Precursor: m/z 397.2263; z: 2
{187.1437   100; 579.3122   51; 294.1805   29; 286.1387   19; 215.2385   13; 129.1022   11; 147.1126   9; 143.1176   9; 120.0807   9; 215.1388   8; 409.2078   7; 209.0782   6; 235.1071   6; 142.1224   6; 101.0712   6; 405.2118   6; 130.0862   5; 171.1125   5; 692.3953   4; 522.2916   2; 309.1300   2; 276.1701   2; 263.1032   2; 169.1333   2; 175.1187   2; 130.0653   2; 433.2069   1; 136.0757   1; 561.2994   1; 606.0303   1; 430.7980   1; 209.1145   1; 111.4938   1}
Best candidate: TIGLDFK
Reliability: 99%
Next best: none in contention
Molecular formula: C37H60N8O11
Share of listed intensity explained: 85%
Bond coverage: 6 of 6
From protein: ATPase associated with various cellular activities, AAA_3 (NAMH_0439, B9L899)
Protein positions: 65-71
Neutral mass: 792.438 Da
Stretches of unproven order: none
Fragment ions:
147.1126 y1
294.1805 y2
409.2078 y3
522.2916 y4
579.3122 y5
692.3953 y6
215.1388 b2
129.1022 y1-H2O
130.0862 y1-NH3
276.1701 y2-H2O
561.2994 y5-H2O
187.1437 a2
143.1176 internal-IG-CO
171.1125 internal-IG
235.1071 internal-DF-CO
263.1032 internal-DF
286.1387 internal-GLD
433.2069 internal-GLDF
120.0807 immonium F

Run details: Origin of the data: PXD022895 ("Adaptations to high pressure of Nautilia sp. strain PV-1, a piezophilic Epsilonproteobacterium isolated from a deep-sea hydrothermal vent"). Sample species: Nautilia sp. PV-1. Sample conditions: strain: PV-1; material: cells; genome: NZ_CP026530. The peptides result from digestion with trypsin. Instrument = Q Exactive HF.